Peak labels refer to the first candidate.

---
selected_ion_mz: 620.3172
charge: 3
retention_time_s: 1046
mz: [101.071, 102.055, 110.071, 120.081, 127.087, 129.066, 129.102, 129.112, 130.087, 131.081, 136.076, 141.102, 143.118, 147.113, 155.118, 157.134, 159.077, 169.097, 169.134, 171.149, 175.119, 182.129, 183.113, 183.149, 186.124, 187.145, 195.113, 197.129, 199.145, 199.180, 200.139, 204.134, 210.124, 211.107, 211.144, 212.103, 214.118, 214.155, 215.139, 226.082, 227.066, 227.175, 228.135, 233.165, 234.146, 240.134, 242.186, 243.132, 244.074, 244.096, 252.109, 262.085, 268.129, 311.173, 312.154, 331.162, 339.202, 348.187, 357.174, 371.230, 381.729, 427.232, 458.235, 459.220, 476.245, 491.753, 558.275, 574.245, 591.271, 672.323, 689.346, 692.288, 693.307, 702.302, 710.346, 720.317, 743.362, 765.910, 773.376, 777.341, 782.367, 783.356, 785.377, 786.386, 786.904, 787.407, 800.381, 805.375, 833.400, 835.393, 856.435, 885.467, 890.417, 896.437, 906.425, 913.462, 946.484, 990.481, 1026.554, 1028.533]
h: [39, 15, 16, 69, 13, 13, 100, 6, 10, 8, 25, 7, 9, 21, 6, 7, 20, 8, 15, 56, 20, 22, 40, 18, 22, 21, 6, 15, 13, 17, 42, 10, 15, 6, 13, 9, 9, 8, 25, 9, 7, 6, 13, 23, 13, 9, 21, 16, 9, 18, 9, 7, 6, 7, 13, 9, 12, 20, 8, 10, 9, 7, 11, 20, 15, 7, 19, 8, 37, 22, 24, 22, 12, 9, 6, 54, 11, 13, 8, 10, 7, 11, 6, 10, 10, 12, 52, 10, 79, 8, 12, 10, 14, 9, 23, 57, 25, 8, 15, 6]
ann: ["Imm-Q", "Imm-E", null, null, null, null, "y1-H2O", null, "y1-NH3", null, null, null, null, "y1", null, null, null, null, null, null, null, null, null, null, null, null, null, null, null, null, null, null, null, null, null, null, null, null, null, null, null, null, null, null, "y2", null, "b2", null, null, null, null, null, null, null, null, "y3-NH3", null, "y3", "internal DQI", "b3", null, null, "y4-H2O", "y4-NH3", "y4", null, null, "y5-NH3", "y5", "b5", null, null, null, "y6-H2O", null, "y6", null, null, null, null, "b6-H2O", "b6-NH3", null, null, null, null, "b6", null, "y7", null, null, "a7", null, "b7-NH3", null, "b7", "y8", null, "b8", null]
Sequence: KLEE[Carbamidomethyl]DQIILEDQNSK
How sure: 0.40
Other possibilities: KLEED[Carbamidomethyl]QIILEDQNSK - 0.20; [Carbamidomethyl]-KLEEDQIILEDQNSK - 0.05; KLE[Carbamidomethyl]EDQIILEDQNSK - 0.05
The peaks do not settle the modification site.

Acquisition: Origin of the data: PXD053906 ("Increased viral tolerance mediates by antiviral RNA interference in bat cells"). Material from Pteropus alecto was analysed. The sample: strain: PaKi (bat kidney cell line); material: cell lysate immunoprecipitate; treatment: Sindbis virus (SINV-GFP) infection; dose: MOI 0.5; time: 24 h post infection; extract: J2 anti-dsRNA antibody pull-down. Proteolysis was carried out with trypsin. Instrument and fragmentation method: Q Exactive HF, HCD.